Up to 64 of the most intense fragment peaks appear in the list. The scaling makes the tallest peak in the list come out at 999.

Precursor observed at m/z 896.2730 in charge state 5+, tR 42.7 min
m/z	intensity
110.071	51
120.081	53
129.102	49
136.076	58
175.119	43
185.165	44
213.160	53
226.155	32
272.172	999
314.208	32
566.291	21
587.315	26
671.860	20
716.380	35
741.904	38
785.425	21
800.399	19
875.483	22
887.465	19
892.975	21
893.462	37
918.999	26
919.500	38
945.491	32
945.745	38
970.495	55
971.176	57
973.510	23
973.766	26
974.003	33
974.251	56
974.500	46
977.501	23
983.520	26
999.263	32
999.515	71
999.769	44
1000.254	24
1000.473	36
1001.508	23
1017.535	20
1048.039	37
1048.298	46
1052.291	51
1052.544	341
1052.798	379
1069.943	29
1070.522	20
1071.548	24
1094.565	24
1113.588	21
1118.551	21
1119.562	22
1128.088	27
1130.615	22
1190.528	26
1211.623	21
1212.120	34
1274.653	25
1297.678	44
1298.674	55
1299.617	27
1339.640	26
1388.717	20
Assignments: 175.119 -> y1 +R, 272.172 -> y2 +P, 587.315 -> y5 +TVD, 1071.548 -> y9, 1388.717 -> y37^3+, 213.160 -> b2 +LV, 314.208 -> b3 +T, 1017.535 -> b9, 1130.615 -> b10 +I, 716.380 -> b13^2+ +TEA, 1211.623 -> b22^2+, 970.495 -> b26^3+, 1297.678 -> b35^3+, 999.515 -> b9-H2O, 1113.588 -> b10-NH3, 671.860 -> b12-H2O^2+, 1001.508 -> b18-H2O^2+, 185.165 -> a2, 226.155 -> PK internal, 110.071 -> Imm-H, 120.081 -> Imm-F, 136.076 -> Imm-Y, 1212.120 -> b22^2+ M+1
Proposed peptide: LVTPNKNYSITEAVETMKSFPAPKFDPTVTVSFHLTVDPR, probability 0.90
Modifications: none
Backbone bonds with an ion: 11 of 39
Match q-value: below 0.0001
Species: Akkermansia muciniphila
Observed mass: 4476.329 Da

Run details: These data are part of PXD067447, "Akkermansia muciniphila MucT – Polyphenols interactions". Sample species: Akkermansia muciniphila ATCC BAA-835. Protease for the digest: trypsin. Run on Orbitrap Exploris 480, fragmented with HCD.